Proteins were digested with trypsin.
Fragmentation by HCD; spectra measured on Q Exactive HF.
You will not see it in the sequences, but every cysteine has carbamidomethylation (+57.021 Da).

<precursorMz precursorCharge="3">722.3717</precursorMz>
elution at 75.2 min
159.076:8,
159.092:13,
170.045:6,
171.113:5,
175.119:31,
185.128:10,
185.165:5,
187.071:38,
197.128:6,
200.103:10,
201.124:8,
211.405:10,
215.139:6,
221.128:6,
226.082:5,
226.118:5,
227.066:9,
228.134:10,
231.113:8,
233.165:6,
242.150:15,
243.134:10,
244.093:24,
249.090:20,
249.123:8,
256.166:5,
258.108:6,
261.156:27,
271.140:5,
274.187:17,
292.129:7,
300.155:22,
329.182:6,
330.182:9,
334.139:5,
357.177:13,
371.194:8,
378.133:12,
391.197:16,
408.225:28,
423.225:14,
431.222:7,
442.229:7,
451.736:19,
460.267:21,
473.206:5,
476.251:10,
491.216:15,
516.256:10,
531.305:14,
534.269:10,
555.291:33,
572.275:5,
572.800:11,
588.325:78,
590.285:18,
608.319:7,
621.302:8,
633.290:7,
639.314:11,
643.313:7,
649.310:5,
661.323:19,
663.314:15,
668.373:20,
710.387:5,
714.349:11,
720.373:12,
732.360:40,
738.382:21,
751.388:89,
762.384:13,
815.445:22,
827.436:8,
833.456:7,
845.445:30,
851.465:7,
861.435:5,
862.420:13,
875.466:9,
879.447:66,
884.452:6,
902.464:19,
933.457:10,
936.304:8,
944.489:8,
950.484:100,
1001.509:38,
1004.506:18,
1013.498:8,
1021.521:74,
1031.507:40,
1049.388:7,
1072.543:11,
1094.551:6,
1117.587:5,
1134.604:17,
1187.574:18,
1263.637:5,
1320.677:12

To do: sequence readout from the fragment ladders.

The neutral mass is 2164.093 Da for the 3+ precursor at m/z 722.3717.

Beginning at water plus a proton (19.018), read the y ions from the C-terminus:
y1 175.119: +156.101 = R
y2 274.187: +99.068 = V
y3 460.267: +186.080 = W
y4 531.305: +71.038 = A
y5 588.325: +57.020 = G
y6 751.388: +163.063 = Y
y7 879.447: +128.059 = Q
y8 950.484: +71.037 = A
y9 1021.521: +71.037 = A
y10 1134.604: +113.083 = L/I
y11 1263.637: +129.033 = E
y12 1320.677: +57.040 = G
Taking the last y ion from MH+ leaves 844.42 = a gap of unknown composition

b ladder (N-terminus first), start = proton (1.007):
b2 249.090: +248.083 = a gap that may be M(+15.99) + T (this step gives no order)
b3 378.133: +129.043 = E
b4 491.216: +113.083 = L/I
b5 590.285: +99.069 = V
b6 661.323: +71.038 = A
b7 732.360: +71.037 = A
b8 845.445: +113.085 = L/I
b9 902.464: +57.019 = G
b10 1031.507: +129.043 = E

Sequence with mass gaps: (248.083 Da)ELVAALGELAAQYGAWVR. I and L are not distinguished.

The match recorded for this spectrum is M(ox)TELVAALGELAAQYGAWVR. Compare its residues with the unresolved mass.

248.083: M(ox)T, 248.083 by calculation
Total: 2164.099 Da calculated, 2164.093 Da from the precursor.

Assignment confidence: 99%
Assigned peaks: int GE-CO at 159.076; imm W at 159.092; int VA at 171.113; y1 at 175.119; int AL at 185.128; int GE at 187.071; int AQ at 200.103; int EL-CO at 215.139; int VAA at 242.150; int EL at 243.134; b2 at 249.090; int AAL at 256.166; int AAQ at 271.140; y2 at 274.187; int QY at 292.129; int LGE at 300.155; int ALGE at 371.194; b3 at 378.133; y3 at 460.267; b4-H2O at 473.206; b4 at 491.216; y4 at 531.305; b5-H2O at 572.275; y5 at 588.325; b5 at 590.285; b6-H2O at 643.313; b6 at 661.323; b7-H2O at 714.349; b7 at 732.360; y6 at 751.388; b8-H2O at 827.436; b8 at 845.445; y7-NH3 at 862.420; y7 at 879.447; b9-H2O at 884.452; b9 at 902.464; y8-NH3 at 933.457; y8 at 950.484; b10-H2O at 1013.498; y9 at 1021.521; b10 at 1031.507; y10-NH3 at 1117.587; y10 at 1134.604; y11 at 1263.637; y12 at 1320.677